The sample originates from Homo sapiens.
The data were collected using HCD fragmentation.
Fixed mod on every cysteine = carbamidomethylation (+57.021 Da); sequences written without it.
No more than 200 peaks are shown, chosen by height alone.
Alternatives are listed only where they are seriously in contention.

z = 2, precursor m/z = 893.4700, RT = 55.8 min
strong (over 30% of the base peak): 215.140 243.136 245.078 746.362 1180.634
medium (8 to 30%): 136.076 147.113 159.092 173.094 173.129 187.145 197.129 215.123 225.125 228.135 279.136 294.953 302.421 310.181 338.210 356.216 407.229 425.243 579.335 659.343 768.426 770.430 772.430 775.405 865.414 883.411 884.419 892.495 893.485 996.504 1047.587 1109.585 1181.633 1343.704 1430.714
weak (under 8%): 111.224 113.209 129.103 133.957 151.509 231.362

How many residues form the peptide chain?
Peptide length = 16 residues.

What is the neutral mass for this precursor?
1784.925 Da, the result of (m/z minus 1.00728) times 2.

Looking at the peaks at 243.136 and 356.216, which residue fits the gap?
gap=113.080; residue=leucine or isoleucine (L/I); residue mass=113.084

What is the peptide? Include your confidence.
Q[Deamidated]LLSYALIHPATTLED (confidence 99%)

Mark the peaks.
136.076 (imm. Y), 173.094 (internal AT), 215.140 (a2), 225.125 (b2-H2O), 243.136 (b2), 245.078 (y2-H2O), 338.210 (b3-H2O), 356.216 (b3), 425.243 (b4-H2O), 659.343 (b6-H2O), 746.362 (y7), 772.430 (b7-H2O), 865.414 (y8-H2O), 883.411 (y8), 884.419 (y8 isotope), 996.504 (y9), 1109.585 (y10), 1180.634 (y11), 1181.633 (y11 isotope), 1343.704 (y12), 1430.714 (y13)

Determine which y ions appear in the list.
y7, y8, y9, y10, y11, y12 and y13.

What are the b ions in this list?
b2 and b3.

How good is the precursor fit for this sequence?
Since the calculated m/z is 893.4671, the error works out to +3.3 ppm.

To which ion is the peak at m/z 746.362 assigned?
m/z 746.362, ion y7, the last 7 residues (PATTLED), charge 1+.